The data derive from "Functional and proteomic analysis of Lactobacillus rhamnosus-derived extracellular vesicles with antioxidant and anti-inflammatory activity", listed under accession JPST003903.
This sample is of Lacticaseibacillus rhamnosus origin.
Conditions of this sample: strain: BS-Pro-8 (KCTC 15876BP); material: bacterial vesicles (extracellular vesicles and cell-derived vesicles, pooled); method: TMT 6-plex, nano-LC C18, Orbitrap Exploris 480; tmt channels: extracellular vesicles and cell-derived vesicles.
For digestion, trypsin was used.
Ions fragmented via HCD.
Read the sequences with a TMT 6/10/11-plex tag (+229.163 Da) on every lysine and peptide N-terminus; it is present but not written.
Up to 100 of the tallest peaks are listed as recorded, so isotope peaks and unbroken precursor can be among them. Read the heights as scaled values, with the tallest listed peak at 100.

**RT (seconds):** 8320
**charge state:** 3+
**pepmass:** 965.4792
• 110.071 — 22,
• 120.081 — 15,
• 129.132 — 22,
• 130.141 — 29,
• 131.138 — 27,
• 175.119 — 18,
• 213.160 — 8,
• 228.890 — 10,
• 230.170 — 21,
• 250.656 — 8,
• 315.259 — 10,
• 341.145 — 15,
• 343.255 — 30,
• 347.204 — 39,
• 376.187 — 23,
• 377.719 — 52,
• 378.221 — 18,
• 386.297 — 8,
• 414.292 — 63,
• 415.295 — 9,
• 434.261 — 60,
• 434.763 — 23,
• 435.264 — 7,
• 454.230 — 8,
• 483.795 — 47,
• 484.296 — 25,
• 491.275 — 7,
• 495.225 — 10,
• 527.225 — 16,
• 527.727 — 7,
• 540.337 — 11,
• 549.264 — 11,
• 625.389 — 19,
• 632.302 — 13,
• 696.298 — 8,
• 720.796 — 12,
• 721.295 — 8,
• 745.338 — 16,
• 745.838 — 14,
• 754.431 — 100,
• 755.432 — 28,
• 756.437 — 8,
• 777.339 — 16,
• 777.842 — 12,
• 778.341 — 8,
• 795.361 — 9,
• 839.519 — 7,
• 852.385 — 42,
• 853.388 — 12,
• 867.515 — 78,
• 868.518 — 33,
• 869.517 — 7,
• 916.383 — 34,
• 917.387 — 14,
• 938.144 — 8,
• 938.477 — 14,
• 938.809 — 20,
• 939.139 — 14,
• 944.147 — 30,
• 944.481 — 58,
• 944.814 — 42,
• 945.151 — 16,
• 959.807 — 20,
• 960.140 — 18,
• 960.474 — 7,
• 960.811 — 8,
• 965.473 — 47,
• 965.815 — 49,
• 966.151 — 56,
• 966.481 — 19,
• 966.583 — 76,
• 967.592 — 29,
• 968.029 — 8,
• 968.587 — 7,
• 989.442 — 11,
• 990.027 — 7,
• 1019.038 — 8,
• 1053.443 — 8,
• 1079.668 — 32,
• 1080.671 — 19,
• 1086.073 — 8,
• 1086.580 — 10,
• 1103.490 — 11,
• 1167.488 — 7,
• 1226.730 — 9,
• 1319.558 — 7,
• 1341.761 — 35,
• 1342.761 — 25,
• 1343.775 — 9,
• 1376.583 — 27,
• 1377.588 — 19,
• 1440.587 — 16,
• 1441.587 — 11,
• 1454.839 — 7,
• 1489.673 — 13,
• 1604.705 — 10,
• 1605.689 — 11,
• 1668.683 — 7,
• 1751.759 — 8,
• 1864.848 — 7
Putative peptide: LAPNELVLFDLGTDNHGYM[Oxidation]SDATR, 0.99
Modifications: oxidation on M19
Chemical formula: C123[13C]4H197N32[15N]O42S
Precursor error: +1.3 ppm
Share of listed intensity explained: 77%
Bond coverage: 17 of 23
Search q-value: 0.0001
Observed mass: 2893.416 Da
Order not fixed by the main ion series: V7-L8, G12-D14, G17-Y18, S20-D21, A22-T23
Fragment matches:
110.07  H immonium
120.08  F immonium
129.13  reporter ion
130.14  reporter ion
131.14  reporter ion
175.12  y1+
213.16  LV internal
230.17  tag ion
315.26  a1+
341.15  PNE internal
343.26  b1+
347.20  y3+
376.19  LFD internal
386.30  a2+
414.29  b2+
415.30  b2+ isotope
454.23  PNEL internal
495.23  y9-CH4SO++
527.23  y9++
527.73  y9++ isotope
549.26  y5+
625.39  b4+
632.30  y6-CH4SO+
696.30  y6+
720.80  y13++
721.30  y13++ isotope
745.34  y14-CH4SO++
745.84  y14-CH4SO++ isotope
754.43  b5+
755.43  b5+ isotope
756.44  b5+ 2nd isotope
777.34  y14++
777.84  y14++ isotope
778.34  y14++ 2nd isotope
795.36  y21+++
839.52  a6+
852.39  y8-CH4SO+
853.39  y8-CH4SO+ isotope
867.52  b6+
868.52  b6+ isotope
869.52  b6+ 2nd isotope
916.38  y8+
917.39  y8+ isotope
944.15  parent-CH4SO+++
944.48  parent-CH4SO+++ isotope
944.81  parent-CH4SO+++ 2nd isotope
945.15  parent-CH4SO+++ 3rd isotope
959.81  parent-NH3+++
960.14  parent-NH3+++ isotope
960.47  parent-NH3+++ 2nd isotope
960.81  parent-NH3+++ 3rd isotope
965.47  parent+++
965.82  parent+++ isotope
966.15  parent+++ 2nd isotope
966.48  parent+++ 3rd isotope
989.44  y9-CH4SO+
990.03  b16++
1053.44  y9+
1079.67  b8+
1080.67  b8+ isotope
1103.49  y10-CH4SO+
1167.49  y10+
1226.73  b9+
1319.56  y12-CH4SO+
1341.76  b10+
1342.76  b10+ isotope
1343.78  b10+ 2nd isotope
1376.58  y13-CH4SO+
1377.59  y13-CH4SO+ isotope
1440.59  y13+
1441.59  y13+ isotope
1454.84  b11+
1489.67  y14-CH4SO+
1604.71  y15-CH4SO+
1668.68  y15+
1751.76  y16-CH4SO+
1864.85  y17-CH4SO+